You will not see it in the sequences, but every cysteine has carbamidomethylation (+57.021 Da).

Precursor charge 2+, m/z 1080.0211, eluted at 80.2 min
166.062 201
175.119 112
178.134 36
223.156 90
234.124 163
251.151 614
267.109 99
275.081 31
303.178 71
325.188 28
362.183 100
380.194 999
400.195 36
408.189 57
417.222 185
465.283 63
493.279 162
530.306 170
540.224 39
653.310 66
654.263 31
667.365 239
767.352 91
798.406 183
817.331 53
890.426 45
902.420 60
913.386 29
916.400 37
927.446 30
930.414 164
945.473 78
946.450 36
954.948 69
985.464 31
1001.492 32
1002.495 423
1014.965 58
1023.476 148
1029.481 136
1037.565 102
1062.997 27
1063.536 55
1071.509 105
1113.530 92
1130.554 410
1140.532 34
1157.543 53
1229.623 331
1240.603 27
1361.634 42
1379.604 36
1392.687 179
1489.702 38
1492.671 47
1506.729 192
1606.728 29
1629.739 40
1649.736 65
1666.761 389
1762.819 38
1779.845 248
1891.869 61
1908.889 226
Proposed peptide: IHEICNYVQGFMHLNQR
P(correct): 0.99
Alternative assignments: none close
Modifications: only the fixed ones
Mass error: +3.5 ppm
Intensity explained: 88%
Species: Methanococcus maripaludis
Peak annotations:
- 175.119: y1 +R
- 303.178: y2 +Q
- 417.222: y3 +N
- 530.306: y4 +L
- 667.365: y5 +H
- 798.406: y6 +M
- 945.473: y7 +F
- 1002.495: y8 +G
- 1130.554: y9 +Q
- 1229.623: y10 +V
- 1392.687: y11 +Y
- 1506.729: y12 +N
- 1666.761: y13 +C
- 1779.845: y14 +I
- 890.426: y14^2
- 1908.889: y15 +E
- 954.948: y15^2
- 1023.476: y16^2 +H
- 251.151: b2 +IH
- 380.194: b3 +E
- 493.279: b4 +I
- 653.310: b5 +C
- 767.352: b6 +N
- 930.414: b7 +Y
- 1029.481: b8 +V
- 1157.543: b9 +Q
- 1361.634: b11 +GF
- 1492.671: b12 +M
- 1629.739: b13 +H
- 400.195: y3-17
- 985.464: y8-17
- 1113.530: y9-17
- 1489.702: y12-17
- 1649.736: y13-17
- 1762.819: y14-17
- 1891.869: y15-17
- 1014.965: y16-17^2
- 362.183: b3-18
- 913.386: b7-17
- 223.156: a2
- 465.283: a4
- 902.420: a7
- 1001.492: a8
- 1071.509: precursor-17^2
- 267.109: internal-HE
- 275.081: internal-CN
- 540.224: internal-HEIC

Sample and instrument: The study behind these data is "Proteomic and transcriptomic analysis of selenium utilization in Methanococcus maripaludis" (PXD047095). The sample derives from Methanococcus maripaludis. Conditions of this sample: strain: JJ (DSM 2067); genome: CP026606; material: cells; medium: McSe medium. Digested with trypsin. Fragmentation: HCD; instrument: Q Exactive.